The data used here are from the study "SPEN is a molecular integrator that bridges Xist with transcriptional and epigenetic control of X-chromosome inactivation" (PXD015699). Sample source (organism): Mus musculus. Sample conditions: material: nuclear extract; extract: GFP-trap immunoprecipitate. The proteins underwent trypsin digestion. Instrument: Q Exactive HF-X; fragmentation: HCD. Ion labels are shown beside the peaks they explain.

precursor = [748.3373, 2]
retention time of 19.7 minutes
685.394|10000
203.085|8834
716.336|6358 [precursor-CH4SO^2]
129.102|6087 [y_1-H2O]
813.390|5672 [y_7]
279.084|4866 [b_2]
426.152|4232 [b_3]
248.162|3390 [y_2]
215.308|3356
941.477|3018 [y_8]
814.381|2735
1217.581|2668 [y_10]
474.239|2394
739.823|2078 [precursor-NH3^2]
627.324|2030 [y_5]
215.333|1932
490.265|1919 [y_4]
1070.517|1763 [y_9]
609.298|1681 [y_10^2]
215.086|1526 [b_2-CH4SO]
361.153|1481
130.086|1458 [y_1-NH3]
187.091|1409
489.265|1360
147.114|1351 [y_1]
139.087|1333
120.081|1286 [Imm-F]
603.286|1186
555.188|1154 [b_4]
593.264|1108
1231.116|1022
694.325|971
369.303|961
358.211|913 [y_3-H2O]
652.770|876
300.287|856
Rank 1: M(+15.99)MFEKGEHNQTK
Assignment confidence: tentative
Not ruled out: MM(+15.99)FEKGEHNQTK - doubtful
Positional isomers that this scan does not fully resolve.
Protein: LIM domain and actin-binding protein 1 (Lima1, Q9ERG0); Protein positions: 199-210